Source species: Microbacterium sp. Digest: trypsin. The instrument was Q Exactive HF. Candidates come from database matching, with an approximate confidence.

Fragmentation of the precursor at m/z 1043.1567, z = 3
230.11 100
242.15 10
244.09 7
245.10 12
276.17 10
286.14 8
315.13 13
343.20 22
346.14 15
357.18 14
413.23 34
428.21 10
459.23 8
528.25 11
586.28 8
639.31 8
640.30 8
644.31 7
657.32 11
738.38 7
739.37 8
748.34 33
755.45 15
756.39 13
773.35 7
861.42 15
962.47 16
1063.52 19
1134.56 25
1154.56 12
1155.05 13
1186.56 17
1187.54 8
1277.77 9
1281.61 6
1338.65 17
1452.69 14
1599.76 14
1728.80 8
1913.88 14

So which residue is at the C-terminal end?
Arginine, written R.

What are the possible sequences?
TQLQDAVPM[Oxidation]TLGQEFNGFATTLGYDHTR 0.90

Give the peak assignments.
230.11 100 b2
242.15 10 int QL
244.09 7 int QD
245.10 12 int PM[Oxidation]
276.17 10 y2
286.14 8 int DAV
315.13 13 int QDA
343.20 22 b3
346.14 15 int PM[Oxidation]T
357.18 14 int LQD
413.23 34 y3
428.21 10 int LQDA
459.23 8 int PM[Oxidation]TL
528.25 11 y4
586.28 8 b5
639.31 8 b6-H2O
640.30 8 b6-NH3
644.31 7 int PM[Oxidation]TLGQ
657.32 11 b6
738.38 7 b7-H2O
739.37 8 b7-NH3
748.34 33 y6
755.45 15 n/a
756.39 13 b7
773.35 7 n/a
861.42 15 y7
962.47 16 y8
1063.52 19 y9
1134.56 25 y10
1154.56 12 y21-CH4SO++
1155.05 13 n/a
1186.56 17 y21++
1187.54 8 n/a
1277.77 9 n/a
1281.61 6 y11
1338.65 17 y12
1452.69 14 y13
1599.76 14 y14
1728.80 8 y15
1913.88 14 y17

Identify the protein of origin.
Aspartate ammonia-lyase (PWF71_09765, A0AAJ5V9R9, Microbacterium maritypicum), residues 193 to 220 (other genes whose proteins hold it: 1).

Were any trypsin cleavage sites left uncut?
Zero missed sites.